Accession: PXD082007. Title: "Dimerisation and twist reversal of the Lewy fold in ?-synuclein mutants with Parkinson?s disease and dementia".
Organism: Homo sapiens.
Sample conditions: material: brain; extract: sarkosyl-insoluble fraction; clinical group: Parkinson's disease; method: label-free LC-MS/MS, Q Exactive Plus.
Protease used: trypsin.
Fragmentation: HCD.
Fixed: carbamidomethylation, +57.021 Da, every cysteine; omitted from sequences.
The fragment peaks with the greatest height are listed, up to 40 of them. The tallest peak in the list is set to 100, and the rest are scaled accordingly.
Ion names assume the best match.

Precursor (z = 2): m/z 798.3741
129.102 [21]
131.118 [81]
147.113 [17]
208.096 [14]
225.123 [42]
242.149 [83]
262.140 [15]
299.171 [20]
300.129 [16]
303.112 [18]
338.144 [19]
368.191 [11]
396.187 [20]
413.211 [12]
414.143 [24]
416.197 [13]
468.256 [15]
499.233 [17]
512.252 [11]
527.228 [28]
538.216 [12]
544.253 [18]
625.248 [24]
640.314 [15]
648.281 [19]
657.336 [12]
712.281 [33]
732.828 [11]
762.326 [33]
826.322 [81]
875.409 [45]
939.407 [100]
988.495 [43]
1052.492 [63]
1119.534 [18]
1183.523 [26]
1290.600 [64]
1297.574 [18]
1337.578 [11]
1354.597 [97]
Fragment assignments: 147.113 y1, 262.140 y2, 538.216 y4, 625.248 y5, 712.281 y6, 826.322 y7, 939.407 y8, 1052.492 y9, 1183.523 y10, 1297.574 y11, 1354.597 y12, 242.149 b2, 299.171 b3, 413.211 b4, 544.253 b5, 657.336 b6, 129.102 y1-H2O, 648.281 y6-CH4SO, 762.326 y7-CH4SO, 875.409 y8-CH4SO, 988.495 y9-CH4SO, 1119.534 y10-CH4SO, 1290.600 y12-CH4SO, 1337.578 y12-NH3, 732.828 y13-H2O(2+), 225.123 b2-NH3, 396.187 b4-NH3, 527.228 b5-NH3, 640.314 b6-NH3, 300.129 internal-QGN, 303.112 internal-GNM, 416.197 internal-GNML
Ranking:
- LQGNMLLNSSM(ox)EDK: 99%
Precursor error: +0.3 ppm | Bonds covered: 11 of 13 | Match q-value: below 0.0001 | Protein: Ermin (ERMN, Q8TAM6)